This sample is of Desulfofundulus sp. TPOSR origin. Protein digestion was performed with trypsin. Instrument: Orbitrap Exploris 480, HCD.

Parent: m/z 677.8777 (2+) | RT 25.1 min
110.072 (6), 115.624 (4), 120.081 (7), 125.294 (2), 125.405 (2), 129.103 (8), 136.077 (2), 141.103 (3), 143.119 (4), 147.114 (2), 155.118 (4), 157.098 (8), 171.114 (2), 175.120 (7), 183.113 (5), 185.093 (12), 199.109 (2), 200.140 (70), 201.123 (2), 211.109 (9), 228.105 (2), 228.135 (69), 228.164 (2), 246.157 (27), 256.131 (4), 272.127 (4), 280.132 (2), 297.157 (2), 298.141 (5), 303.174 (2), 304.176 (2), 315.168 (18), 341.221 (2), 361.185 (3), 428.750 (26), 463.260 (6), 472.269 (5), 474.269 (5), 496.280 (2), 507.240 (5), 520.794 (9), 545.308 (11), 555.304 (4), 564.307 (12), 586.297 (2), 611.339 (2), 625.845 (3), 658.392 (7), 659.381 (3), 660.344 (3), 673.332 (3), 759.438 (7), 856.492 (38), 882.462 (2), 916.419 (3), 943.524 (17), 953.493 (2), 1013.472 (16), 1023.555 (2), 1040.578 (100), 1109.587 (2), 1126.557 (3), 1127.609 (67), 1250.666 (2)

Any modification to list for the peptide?
Modifications to report: none.

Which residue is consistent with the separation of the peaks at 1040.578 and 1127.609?
Here the gap is 87.031, a match for serine (S) with its residue mass of 87.032.

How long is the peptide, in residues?
Peptide length = 13 residues.

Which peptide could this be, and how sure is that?
NISPSPTLAIDAR (90%)

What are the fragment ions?
| m/z | ion |
|---|---|
| 175.120 | y1 |
| 246.157 | y2 |
| 361.185 | y3 |
| 474.269 | y4 |
| 545.308 | y5 |
| 658.392 | y6 |
| 759.438 | y7 |
| 856.492 | y8 |
| 428.750 | y8(2+) |
| 943.524 | y9 |
| 472.269 | y9(2+) |
| 1040.578 | y10 |
| 520.794 | y10(2+) |
| 1127.609 | y11 |
| 564.307 | y11(2+) |
| 228.135 | b2 |
| 315.168 | b3 |
| 1109.587 | b11 |
| 463.260 | y9-H2O(2+) |
| 1023.555 | y10-NH3 |
| 555.304 | y11-H2O(2+) |
| 211.109 | b2-NH3 |
| 297.157 | b3-H2O |
| 298.141 | b3-NH3 |
| 200.140 | a2 |
| 157.098 | SP-CO internal |
| 171.114 | PT-CO internal |
| 183.113 | IS-H2O internal |
| 185.093 | SP internal |
| 199.109 | PT internal |
| 201.123 | IS internal |
| 272.127 | SPS internal |
| 496.280 | PSPTL internal |
| 611.339 | PTLAID internal |